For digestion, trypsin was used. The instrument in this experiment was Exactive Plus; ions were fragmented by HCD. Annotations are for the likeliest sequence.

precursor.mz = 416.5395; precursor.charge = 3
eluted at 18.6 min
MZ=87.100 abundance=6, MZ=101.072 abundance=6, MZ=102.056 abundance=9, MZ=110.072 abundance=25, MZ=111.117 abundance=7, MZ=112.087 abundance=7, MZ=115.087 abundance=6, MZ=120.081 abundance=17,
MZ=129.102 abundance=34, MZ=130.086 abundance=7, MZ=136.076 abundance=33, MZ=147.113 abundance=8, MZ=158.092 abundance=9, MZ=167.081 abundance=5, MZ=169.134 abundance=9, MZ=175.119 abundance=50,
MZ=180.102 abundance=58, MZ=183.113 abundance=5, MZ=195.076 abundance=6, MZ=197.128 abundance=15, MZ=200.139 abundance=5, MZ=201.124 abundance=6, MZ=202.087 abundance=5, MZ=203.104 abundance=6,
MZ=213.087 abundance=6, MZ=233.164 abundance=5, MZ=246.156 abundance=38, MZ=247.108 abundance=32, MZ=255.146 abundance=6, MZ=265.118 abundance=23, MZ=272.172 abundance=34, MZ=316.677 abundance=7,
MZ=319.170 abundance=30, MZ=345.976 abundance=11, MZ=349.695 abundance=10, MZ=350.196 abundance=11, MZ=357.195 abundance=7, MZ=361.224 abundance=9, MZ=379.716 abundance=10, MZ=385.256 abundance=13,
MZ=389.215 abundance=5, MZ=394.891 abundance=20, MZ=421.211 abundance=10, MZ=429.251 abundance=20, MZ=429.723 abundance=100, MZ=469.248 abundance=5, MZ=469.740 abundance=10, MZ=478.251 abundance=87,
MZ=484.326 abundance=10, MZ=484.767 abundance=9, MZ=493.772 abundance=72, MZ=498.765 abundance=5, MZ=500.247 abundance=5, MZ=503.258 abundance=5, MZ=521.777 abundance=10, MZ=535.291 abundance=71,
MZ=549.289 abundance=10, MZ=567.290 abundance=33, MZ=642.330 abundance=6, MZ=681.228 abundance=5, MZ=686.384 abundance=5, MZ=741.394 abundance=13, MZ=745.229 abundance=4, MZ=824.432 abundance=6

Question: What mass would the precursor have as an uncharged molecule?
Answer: Subtract 1.00728 from the m/z and multiply the result by 3: 1246.597 Da.

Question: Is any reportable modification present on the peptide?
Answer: Modifications to report: none.

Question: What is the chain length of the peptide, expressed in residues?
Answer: 10 residues in total.

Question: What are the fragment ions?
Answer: 429.723 y7(2+) | 478.251 y8(2+) | 175.119 y1 | 136.076 immonium Y | 319.170 y8(3+) | 265.118 a2 | 469.740 y8-17(2+) | 421.211 y7-17(2+) | 102.056 a1 | 158.092 y1-17 | 361.224 y3 | 316.677 y5(2+) | 112.087 immonium R-17 | 500.247 internal-ERDV | 469.248 y8-18(2+)

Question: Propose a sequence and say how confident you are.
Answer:
1. EYPPERDVSR (very strong, 99%)